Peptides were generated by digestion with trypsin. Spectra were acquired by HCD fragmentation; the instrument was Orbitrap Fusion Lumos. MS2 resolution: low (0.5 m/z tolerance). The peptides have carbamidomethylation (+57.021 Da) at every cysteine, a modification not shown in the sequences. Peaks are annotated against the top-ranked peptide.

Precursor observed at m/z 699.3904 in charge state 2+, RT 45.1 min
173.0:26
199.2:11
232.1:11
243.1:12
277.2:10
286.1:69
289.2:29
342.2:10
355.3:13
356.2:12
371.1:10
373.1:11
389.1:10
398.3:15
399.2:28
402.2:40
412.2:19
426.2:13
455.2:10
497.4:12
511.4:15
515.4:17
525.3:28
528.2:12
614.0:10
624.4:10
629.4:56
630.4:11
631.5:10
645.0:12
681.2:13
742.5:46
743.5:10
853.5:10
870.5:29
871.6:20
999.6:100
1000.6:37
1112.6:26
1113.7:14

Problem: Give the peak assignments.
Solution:
- 232.1: y2
- 289.2: y3
- 402.2: y4
- 515.4: y5
- 629.4: y6
- 742.5: y7
- 870.5: y8
- 999.6: y9
- 1112.6: y10
- 173.0: b1
- 286.1: b2
- 399.2: b3
- 528.2: b4
- 497.4: y5-H2O
- 853.5: y8-NH3
- 371.1: a3
- 630.4: y6 isotope
- 743.5: y7 isotope
- 871.6: y8 isotope
- 1000.6: y9 isotope
- 1113.7: y10 isotope

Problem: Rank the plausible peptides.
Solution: [+43.0058]-ELLEQLNIIGGR - probable

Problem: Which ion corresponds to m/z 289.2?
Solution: m/z 289.2 is y3: the last 3 residues (GGR), charge 1+.

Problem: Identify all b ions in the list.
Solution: b1, b2, b3 and b4.

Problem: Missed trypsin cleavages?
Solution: Zero.